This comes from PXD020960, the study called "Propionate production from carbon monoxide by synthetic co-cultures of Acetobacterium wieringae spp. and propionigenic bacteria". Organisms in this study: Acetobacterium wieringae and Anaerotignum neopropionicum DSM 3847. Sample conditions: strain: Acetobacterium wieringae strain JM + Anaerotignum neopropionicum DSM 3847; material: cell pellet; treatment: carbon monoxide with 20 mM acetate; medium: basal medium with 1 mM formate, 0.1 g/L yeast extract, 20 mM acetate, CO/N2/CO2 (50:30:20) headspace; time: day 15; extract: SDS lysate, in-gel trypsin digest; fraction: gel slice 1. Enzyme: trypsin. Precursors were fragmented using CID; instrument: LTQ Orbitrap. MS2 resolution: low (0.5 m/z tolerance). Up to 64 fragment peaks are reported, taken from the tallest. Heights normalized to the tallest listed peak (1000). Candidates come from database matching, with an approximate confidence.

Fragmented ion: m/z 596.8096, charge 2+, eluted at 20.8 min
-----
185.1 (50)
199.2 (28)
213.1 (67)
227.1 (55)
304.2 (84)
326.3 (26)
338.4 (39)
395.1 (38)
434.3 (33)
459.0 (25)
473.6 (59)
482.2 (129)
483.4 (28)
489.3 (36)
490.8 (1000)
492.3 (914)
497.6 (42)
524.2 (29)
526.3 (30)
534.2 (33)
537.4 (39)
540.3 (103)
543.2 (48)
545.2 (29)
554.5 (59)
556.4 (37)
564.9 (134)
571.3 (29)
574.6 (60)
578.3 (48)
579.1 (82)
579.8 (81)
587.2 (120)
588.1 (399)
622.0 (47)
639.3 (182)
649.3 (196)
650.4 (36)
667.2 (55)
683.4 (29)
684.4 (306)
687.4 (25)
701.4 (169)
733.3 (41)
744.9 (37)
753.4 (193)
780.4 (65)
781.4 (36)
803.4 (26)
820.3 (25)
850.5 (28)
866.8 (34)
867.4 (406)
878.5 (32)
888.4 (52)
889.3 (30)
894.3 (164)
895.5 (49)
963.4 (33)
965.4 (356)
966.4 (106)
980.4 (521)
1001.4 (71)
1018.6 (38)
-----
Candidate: LVLNNM(+15.99)PGYR - almost certain, 99%
Modified residues: oxidation on M6
Formula: C52H85N15O15S
Monoisotopic mass: 1191.6070 Da
Precursor neutral mass: 1191.605 Da
Peak annotations:
- 490.8: y8^2
- 492.3: y4
- 980.4: y8
- 867.4: y7
- 588.1: precursor-H2O^2
- 684.4: b6-NH3
- 753.4: y6
- 639.3: y5
- 701.4: b6
- 540.3: y9^2
- 1001.4: b9-NH3
- 780.4: b7-H2O
- 554.5: b5
- 185.1: a2
- 338.4: y2
- 537.4: b5-NH3
- 1018.6: b9
- 434.3: y7^2
- 683.4: b6-H2O
- 326.3: b3